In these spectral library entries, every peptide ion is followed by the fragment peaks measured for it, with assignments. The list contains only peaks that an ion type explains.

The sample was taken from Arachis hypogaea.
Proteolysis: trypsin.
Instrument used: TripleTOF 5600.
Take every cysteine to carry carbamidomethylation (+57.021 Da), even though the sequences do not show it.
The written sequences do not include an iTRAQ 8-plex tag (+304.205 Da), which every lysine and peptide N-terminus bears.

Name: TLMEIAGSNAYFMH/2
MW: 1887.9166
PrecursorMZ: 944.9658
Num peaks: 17
110.069 18 Imm-H
136.074 20 Imm-Y
156.076 59 y1
269.108 7 y2-H2O
287.119 30 y2
305.213 13 intact tag
406.254 9 b1
434.191 19 y3
501.338 8 b2-H2O
519.342 15 b2
597.248 7 y4
650.386 11 b3
892.497 21 b5
963.552 12 b6
1107.608 10 b8
1292.679 36 b10
1888.910 100 precursor
Posterior probability: 99%

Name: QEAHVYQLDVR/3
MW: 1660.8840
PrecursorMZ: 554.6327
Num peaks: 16
110.070 100 Imm-H
136.075 20 Imm-Y
158.094 8 y1-NH3
175.119 17 y1
274.186 96 y2
433.264 25 b1
534.323 8 a2
562.310 34 b2
605.346 7 a3
630.358 12 y5
633.343 47 b3
770.407 30 b4
793.427 42 y6
869.467 10 b5
892.497 19 y7
1388.704 15 b9
Posterior probability: 99%

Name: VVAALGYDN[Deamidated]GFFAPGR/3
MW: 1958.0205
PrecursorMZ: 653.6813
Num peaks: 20
136.073 85 Imm-Y
175.117 27 y1
305.210 23 intact tag
312.165 49 y3-NH3
329.194 49 y3
383.205 9 y4-NH3
400.231 43 y4
404.275 97 b1
503.358 34 b2
546.398 8 a3
547.289 28 y5
574.383 70 b3
645.423 100 b4
694.365 16 y6
751.390 32 y7
758.503 17 b5
815.537 15 b6
866.408 16 y8
981.433 22 y9
1201.540 14 y11
Posterior probability: 98%